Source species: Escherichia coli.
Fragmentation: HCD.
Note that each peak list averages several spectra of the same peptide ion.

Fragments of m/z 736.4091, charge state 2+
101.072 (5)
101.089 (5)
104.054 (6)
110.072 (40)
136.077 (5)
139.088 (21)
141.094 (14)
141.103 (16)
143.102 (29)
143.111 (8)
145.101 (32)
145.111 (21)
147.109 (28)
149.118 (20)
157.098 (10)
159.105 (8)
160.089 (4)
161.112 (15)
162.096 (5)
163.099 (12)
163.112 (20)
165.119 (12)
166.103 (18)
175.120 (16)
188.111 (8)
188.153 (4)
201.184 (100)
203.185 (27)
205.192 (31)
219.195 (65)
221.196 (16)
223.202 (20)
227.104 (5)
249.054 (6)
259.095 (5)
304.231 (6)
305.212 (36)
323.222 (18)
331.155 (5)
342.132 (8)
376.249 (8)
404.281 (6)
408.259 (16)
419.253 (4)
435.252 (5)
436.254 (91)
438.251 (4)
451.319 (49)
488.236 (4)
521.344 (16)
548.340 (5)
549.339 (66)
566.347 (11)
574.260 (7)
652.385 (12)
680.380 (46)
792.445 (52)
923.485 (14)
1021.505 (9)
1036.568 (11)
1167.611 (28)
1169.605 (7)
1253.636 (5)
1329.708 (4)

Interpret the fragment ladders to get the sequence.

Precursor m/z 736.4091, charge 2+, neutral mass 1470.804 Da.

y ladder as read from the C-terminus, with water plus a proton (19.018) as the base:
y1 451.319: +432.301 = K(+304.21)
y2 566.347: +115.028 = D
y4 792.445: +226.098 = a mass that would fit E + P
y5 923.485: +131.040 = M
y6 1036.568: +113.083 = L/I
From: last y ion; to: whole peptide (MH+); difference: 435.24 = M with the terminal +304.21

The b series goes from the N-terminus, and its starting value is a proton (1.007):
b1 436.254: +435.247 = M with the terminal +304.21
b2 549.339: +113.085 = L/I
b3 680.380: +131.041 = M
b? 1021.505: +341.125 = unidentified residues
End of the b ladder to MH+ - H2O: 432.30 = K(+304.21)

Putting the steps together: (+304.21)-MLM<226.098>DK(+304.21). This is not a full sequence. L = Leu or Ile.

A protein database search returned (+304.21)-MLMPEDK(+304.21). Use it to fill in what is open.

PE weighs 226.095, for the gap of 226.098.
Peptide mass: 1470.804 Da (calculated).

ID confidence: 99%
Peak identities:
y1	451.32
y2	566.35
y4	792.45
y5	923.49
y6	1036.57
b1	436.25
b2	549.34
b3	680.38
b6	1021.51
y2-H2O	548.34
a1	408.26
a2	521.34
a3	652.39
internal PED	342.13
M immonium	104.05
tag ion	305.21